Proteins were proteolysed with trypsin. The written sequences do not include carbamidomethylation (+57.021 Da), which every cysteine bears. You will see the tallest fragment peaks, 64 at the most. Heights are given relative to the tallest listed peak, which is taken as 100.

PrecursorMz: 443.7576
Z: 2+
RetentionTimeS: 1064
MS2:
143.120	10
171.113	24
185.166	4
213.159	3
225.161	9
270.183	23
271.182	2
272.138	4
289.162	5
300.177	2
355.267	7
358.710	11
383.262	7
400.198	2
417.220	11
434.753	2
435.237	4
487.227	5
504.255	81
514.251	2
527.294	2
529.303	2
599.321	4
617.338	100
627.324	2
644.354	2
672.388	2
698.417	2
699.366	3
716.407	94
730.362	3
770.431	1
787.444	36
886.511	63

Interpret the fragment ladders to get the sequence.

Precursor m/z 443.7576 at 2+ works out to 885.501 Da neutral mass.

y series, reading in from the C-terminus, initial value water plus a proton (19.018):
y2 289.162: +270.144 = a gap (could be N + R, in either order)
y3 417.220: +128.058 = Q
y4 504.255: +87.035 = S
y5 617.338: +113.083 = L/I
y6 716.407: +99.069 = V
y7 787.444: +71.037 = A
From: last y ion; to: whole peptide (MH+); difference: 99.06 = V

We read the b series from the N-terminus, starting from a proton (1.007):
b2 171.113: +170.106 = a gap (could be A + V, or G + L/I, in either order)
b3 270.183: +99.070 = V
b4 383.262: +113.079 = L/I

These steps get as far as VAVLSQ{270.144}, leaving the gaps open. Read L as L or I.

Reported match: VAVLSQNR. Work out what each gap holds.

270.144 Da is NR, whose residues add up to 270.144.
Calculated mass 885.503 Da; observed 885.501 Da.

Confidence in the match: 0.99
Peak identities:
143.120 a2
171.113 b2
185.166 VL-CO internal
213.159 VL internal
270.183 b3
271.182 b3 isotope
272.138 y2-NH3
289.162 y2
355.267 a4
358.710 y6 2+
383.262 b4
400.198 y3-NH3
417.220 y3
434.753 prec-H2O 2+
487.227 y4-NH3
504.255 y4
599.321 y5-H2O
617.338 y5
716.407 y6
770.431 y7-NH3
787.444 y7
886.511 prec